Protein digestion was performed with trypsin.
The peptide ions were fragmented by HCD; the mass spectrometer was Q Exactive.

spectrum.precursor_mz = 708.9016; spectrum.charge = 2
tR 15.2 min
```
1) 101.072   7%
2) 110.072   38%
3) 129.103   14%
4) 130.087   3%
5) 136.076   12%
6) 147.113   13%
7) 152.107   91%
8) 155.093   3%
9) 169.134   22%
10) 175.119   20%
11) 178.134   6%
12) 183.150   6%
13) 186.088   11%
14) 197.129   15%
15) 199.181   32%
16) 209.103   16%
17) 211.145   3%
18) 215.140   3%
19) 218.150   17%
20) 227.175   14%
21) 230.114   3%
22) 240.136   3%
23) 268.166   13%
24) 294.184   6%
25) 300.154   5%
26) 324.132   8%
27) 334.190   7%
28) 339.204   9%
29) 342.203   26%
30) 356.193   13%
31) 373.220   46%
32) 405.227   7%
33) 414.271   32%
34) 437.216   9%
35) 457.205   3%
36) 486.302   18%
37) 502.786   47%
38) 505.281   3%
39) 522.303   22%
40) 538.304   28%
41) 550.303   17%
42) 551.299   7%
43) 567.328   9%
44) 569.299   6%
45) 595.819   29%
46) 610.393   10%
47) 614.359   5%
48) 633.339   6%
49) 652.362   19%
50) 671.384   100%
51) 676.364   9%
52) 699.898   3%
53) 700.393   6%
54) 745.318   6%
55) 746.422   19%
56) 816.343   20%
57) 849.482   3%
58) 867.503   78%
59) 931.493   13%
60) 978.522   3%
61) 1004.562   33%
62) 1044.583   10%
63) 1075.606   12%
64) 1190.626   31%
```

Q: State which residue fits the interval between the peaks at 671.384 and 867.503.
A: With a residue mass of 196.121, lysine (K) with crotonylation matches the gap of 196.119.

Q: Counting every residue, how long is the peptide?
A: Number of residues: 12.

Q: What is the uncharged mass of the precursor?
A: Applying (m/z − 1.00728) × 2 yields 1415.789 Da.

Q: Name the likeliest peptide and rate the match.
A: LLDAHK[Crotonyl]GQLPTR (confidence 99%)

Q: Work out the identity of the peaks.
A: {"Q immonium": 101.07, "H immonium": 110.07, "y1": 175.12, "internal LP-28": 183.15, "internal GQ": 186.09, "a2": 199.18, "internal AH": 209.10, "internal LP": 211.15, "b2": 227.18, "internal LDA": 300.15, "internal DAH": 324.13, "internal HK[Crotonyl]": 334.19, "internal QLP": 339.20, "b3": 342.20, "y3-17": 356.19, "y3": 373.22, "internal AHK[Crotonyl]": 405.23, "internal LDAH": 437.22, "y4": 486.30, "y8^2": 502.79, "a5": 522.30, "y9^2": 538.30, "b5": 550.30, "y10^2": 595.82, "y5": 614.36, "y11^2": 652.36, "y6": 671.38, "precursor-18^2": 699.90, "precursor-17^2": 700.39, "b6": 746.42, "y7": 867.50, "b8": 931.49, "y8": 1004.56, "b9": 1044.58, "y9": 1075.61, "y10": 1190.63}

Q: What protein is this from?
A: Aconitate hydratase B (acnB, P36683), residues 723 to 734.

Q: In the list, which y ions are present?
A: y1, y3, y4, y5, y6, y7, y8, y9, y10 and y11.